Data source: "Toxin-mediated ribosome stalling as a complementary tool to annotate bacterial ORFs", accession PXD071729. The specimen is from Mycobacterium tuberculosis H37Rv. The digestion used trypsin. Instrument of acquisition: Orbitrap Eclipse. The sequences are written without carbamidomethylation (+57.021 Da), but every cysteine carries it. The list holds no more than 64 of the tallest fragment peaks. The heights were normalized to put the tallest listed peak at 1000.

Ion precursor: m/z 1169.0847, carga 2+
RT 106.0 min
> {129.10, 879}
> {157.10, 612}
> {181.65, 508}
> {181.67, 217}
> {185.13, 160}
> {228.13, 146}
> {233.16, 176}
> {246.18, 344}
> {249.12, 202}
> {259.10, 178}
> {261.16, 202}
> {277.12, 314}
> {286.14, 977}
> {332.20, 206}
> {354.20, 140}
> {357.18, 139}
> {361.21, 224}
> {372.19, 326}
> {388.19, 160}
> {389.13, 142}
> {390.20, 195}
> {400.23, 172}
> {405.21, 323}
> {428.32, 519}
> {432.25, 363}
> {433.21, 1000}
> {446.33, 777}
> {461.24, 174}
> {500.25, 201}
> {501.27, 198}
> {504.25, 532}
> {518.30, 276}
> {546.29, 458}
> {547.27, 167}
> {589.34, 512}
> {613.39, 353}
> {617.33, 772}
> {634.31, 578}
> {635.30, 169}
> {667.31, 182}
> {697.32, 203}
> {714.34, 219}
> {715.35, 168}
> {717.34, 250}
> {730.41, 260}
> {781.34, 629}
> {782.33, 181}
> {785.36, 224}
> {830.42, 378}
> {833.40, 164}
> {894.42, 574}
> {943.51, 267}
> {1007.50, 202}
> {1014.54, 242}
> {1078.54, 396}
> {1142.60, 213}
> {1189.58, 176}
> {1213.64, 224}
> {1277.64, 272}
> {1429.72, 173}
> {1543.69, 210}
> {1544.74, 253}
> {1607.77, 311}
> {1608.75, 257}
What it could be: {"GVEFIAINTDAQALLM(ox)SDADVK": "secure"}
Modifications: oxidation on M16
Elemental formula: C101H165N25O36S
Monoisotopic mass: 2336.1570 Da
Error: -0.9 ppm
Share of listed intensity explained: 67%
Backbone bonds with an ion: 16 of 21
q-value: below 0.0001
Protein's organism: Mycobacterium tuberculosis
Precursor neutral mass: 2336.155 Da
Identified fragments:
- 129.10: a2
- 157.10: b2
- 185.13: internal IA
- 228.13: internal IN
- 233.16: internal FI-CO
- 246.18: y2
- 249.12: internal EF-CO
- 261.16: internal FI
- 277.12: internal EF
- 286.14: b3
- 332.20: internal FIA
- 361.21: y3
- 372.19: internal EFI-H2O
- 389.13: internal SDAD
- 390.20: internal EFI
- 405.21: a4
- 432.25: y4
- 433.21: b4
- 461.24: internal EFIA
- 518.30: a5
- 546.29: b5
- 547.27: y5
- 589.34: a6
- 617.33: b6
- 634.31: y6
- 730.41: b7
- 781.34: y7
- 830.42: y8-CH4SO
- 894.42: y8
- 943.51: y9-CH4SO
- 1007.50: y9
- 1014.54: y10-CH4SO
- 1078.54: y10
- 1189.58: y11-NH3
- 1213.64: y12-CH4SO
- 1277.64: y12
- 1429.72: y14-CH4SO
- 1607.77: y15